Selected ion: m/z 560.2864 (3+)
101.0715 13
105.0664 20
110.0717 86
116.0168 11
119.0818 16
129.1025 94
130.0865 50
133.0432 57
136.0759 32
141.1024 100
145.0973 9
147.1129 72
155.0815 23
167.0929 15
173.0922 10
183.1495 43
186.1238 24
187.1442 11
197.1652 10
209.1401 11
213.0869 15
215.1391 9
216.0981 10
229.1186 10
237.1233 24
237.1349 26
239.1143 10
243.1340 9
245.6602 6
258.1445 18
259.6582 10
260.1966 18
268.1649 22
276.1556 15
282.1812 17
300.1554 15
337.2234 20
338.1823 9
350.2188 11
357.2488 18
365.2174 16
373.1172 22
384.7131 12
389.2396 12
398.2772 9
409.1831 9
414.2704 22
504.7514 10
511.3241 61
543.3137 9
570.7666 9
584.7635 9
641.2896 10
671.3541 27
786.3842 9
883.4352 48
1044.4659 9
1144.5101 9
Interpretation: (+57.02)-KIVHTC(+57.02)PDC(+57.02)PGPIK [75%]; alternatively K(+57.02)IVHTC(+57.02)PDC(+57.02)PGPIK [15%]
Too few site-determining ions to place the modification firmly.
Annotation (top candidate):
m/z 110.0717: H immonium
m/z 129.1025: y1-H2O
m/z 130.0865: y1-NH3
m/z 133.0432: C(cam) immonium
m/z 141.1024: b2-H2O(2+)
m/z 147.1129: y1
m/z 155.0815: PG internal
m/z 186.1238: b1
m/z 209.1401: VH-CO internal
m/z 213.0869: PD internal
m/z 237.1349: VH internal
m/z 239.1143: HT internal
m/z 259.6582: b4-NH3(2+)
m/z 260.1966: y2
m/z 268.1649: GPI internal
m/z 282.1812: b2-NH3
m/z 338.1823: VHT internal
m/z 350.2188: IVH internal
m/z 357.2488: y3
m/z 365.2174: PGPI internal
m/z 373.1172: C(+57.02)PD internal
m/z 398.2772: b3
m/z 414.2704: y4
m/z 504.7514: b8(2+)
m/z 511.3241: y5
m/z 584.7635: b9(2+)
m/z 641.2896: y11(2+)
m/z 671.3541: y6
m/z 786.3842: y7
m/z 883.4352: y8
m/z 1144.5101: y10

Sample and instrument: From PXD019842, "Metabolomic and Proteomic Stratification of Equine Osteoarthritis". The sample was sourced from Equus caballus. The peptides result from digestion with trypsin. The experiment used Q Exactive as its mass spectrometer.